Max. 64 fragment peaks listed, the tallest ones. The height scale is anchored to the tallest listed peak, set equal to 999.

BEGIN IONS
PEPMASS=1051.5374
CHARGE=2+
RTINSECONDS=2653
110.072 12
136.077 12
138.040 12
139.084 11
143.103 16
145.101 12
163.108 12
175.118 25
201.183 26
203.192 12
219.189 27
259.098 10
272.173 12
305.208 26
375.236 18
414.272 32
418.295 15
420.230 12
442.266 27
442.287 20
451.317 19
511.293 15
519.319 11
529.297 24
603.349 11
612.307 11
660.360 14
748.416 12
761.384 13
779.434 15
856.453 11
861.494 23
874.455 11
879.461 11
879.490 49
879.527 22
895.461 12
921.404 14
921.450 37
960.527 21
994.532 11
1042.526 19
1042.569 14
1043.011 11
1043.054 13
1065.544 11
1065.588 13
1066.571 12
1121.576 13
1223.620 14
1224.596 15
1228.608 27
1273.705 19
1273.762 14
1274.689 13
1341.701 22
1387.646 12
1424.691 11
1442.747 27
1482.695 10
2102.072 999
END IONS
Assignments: 175.118 [y1 +R] | 375.236 [y3 +SL] | 603.349 [y5 +VE] | 879.490 [y7 +YI] | 994.532 [y8 +D] | 1065.544 [y9 +A] | 1228.608 [y10 +Y] | 1341.701 [y11 +L] | 1442.747 [y12 +T] | 442.266 [b1 +[iTRAQ8plex]-H] | 529.297 [b2 +S] | 660.360 [b3 +M] | 761.384 [b4 +T] | 874.455 [b5 +L] | 1223.620 [b8 +YAD] | 612.307 [b8^2+] | 861.494 [y7-18] | 1424.691 [y12-18] | 511.293 [b2-18] | 856.453 [b5-18] | 414.272 [a1] | 1042.526 [precursor-18^2+] | 1043.054 [precursor-17^2+] | 2102.072 [precursor] | 110.072 [immonium H] | 136.077 [immonium Y] | 305.208 [cleaved tag] | 1043.011 [precursor-18^2+ iso1]
Peptide call: [iTRAQ8plex]-HSMTLYADYIVESLR
Match probability: 0.99
Other contenders: none close
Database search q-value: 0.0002

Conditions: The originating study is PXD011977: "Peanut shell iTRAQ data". Material from Arachis hypogaea was analysed. Sample conditions: run type: fraction series; material: shell; extract: high-pH reversed-phase peptide fraction; itraq channels: mixed treatment conditions. Proteins were cut into peptides with trypsin. Mass spectrometer used: TripleTOF 5600.